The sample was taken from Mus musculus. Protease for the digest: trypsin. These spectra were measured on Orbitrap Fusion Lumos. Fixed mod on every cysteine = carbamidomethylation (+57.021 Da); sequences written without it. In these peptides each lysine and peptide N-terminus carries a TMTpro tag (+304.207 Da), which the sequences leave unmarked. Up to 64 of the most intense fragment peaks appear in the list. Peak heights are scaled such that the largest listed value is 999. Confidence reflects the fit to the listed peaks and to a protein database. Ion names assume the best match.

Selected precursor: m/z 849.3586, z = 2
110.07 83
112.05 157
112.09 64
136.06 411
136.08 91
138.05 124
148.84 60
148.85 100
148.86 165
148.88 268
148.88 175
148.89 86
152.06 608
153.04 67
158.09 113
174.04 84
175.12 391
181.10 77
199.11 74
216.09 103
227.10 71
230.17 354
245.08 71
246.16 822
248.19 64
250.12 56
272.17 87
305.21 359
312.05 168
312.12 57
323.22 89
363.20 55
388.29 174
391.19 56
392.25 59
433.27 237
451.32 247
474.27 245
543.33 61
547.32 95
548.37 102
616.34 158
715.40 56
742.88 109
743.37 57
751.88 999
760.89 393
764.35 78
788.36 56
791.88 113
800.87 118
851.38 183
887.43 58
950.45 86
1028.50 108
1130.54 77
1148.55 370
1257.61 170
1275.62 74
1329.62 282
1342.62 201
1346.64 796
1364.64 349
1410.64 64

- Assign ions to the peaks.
  175.12 is y1 +R | 246.16 is y2 +A | 474.27 is y4 +LD | 433.27 is b1 +Q | 547.32 is b2 +N | 158.09 is y1-NH3 | 616.34 is b3-H3PO4 | 715.40 is b4-H3PO4 | 112.09 is imm(R-NH3) | 305.21 is tag ion

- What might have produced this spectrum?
  QNS(+79.97)VES(+79.97)DLDAR - secure

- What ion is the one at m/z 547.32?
  m/z: 547.32 | Ion: b2 | Description: the first 2 residues (QN), charge 1+